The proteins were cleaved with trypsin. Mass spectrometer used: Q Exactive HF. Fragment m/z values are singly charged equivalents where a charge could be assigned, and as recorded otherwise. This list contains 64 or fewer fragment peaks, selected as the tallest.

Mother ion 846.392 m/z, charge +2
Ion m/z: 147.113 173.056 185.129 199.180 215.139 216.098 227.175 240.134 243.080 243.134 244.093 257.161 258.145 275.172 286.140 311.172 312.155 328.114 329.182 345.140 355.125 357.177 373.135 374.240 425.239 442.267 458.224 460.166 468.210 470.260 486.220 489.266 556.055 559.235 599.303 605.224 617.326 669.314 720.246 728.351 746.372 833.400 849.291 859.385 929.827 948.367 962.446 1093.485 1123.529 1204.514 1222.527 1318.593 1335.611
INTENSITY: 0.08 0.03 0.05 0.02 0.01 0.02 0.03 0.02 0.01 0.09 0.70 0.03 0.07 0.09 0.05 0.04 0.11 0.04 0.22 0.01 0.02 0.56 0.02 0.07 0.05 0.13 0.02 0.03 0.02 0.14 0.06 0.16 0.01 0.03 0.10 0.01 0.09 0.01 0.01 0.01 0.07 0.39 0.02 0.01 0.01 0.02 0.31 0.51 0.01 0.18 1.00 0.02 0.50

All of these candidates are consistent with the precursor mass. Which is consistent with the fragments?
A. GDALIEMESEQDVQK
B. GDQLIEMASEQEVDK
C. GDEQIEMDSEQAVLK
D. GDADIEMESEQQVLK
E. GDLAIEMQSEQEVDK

Selected: A, GDALIEMESEQDVQK.

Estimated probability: 99%
Fragment annotation: y1 = 147.113, y2 = 275.172, y3 = 374.240, y4 = 489.266, y5 = 617.326, y6 = 746.372, y7 = 833.400, y8 = 962.446, y9 = 1093.485, y10 = 1222.527, y11 = 1335.611, b2 = 173.056, b3 = 244.093, b4 = 357.177, b5 = 470.260, b6 = 599.303, b8 = 859.385, y2-H2O = 257.161, y2-NH3 = 258.145, y6-H2O = 728.351, y10-H2O = 1204.514, y11-NH3 = 1318.593, a3 = 216.098, a4 = 329.182, a5 = 442.267, internal AL = 185.129, internal LI-CO = 199.180, internal IE-CO = 215.139, internal LI = 227.175, internal IE = 243.134, internal SEQ = 345.140, internal EQD-H2O = 355.125, internal EQD = 373.135, internal SEQD = 460.166